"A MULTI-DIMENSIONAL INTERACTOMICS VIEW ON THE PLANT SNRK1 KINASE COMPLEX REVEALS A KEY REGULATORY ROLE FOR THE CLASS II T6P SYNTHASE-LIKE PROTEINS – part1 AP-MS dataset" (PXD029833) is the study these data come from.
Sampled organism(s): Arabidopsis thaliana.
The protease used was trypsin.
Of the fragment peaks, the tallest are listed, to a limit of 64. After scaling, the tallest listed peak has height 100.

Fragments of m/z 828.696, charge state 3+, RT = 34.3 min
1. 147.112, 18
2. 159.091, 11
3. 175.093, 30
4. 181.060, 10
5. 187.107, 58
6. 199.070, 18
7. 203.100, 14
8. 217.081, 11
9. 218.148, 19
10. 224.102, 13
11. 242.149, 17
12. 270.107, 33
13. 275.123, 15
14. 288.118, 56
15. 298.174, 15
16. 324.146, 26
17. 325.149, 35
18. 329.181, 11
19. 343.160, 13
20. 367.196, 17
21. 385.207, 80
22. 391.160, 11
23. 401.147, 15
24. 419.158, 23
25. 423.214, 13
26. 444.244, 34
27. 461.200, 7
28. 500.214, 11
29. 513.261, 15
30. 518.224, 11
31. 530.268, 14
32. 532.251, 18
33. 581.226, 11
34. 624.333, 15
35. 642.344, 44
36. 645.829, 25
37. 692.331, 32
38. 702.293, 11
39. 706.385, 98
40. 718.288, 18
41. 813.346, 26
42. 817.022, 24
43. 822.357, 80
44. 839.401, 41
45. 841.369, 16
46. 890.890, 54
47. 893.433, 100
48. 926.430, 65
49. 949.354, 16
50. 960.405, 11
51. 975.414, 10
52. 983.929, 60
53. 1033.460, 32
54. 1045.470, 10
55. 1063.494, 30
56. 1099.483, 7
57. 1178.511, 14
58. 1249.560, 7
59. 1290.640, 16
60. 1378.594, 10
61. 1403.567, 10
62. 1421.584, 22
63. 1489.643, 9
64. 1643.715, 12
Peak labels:
ion	m/z
y1	147.112
y2	218.148
y6	692.331
y7	839.401
y8	926.430
y9	1063.494
y9 2+	532.251
y10	1178.511
y11	1249.560
y12	1378.594
y14	1643.715
y14 2+	822.357
y15 2+	890.890
y16 2+	983.929
y17 2+	1033.460
b2	217.081
b3	288.118
b4	419.158
b5	518.224
b7	841.369
b12	1421.584
y3-NH3	329.181
y4-H2O	530.268
y9-H2O	1045.470
y13-NH3	1489.643
y14-H2O 2+	813.346
y16-NH3 2+	975.414
b2-H2O	199.070
b3-H2O	270.107
b4-H2O	401.147
b5-H2O	500.214
b8-H2O	960.405
b12-H2O	1403.567
b12-H2O 2+	702.293
a4	391.160
HH internal	275.123
WH internal	324.146
VWH internal	423.214
WHH internal	461.200
Imm-W	159.091
Likeliest peptide: ESAMVWHHQEADHSFGSW(+15.99)QAK (70%); else something unlisted (30%)
Neutral mass: 2483.066 Da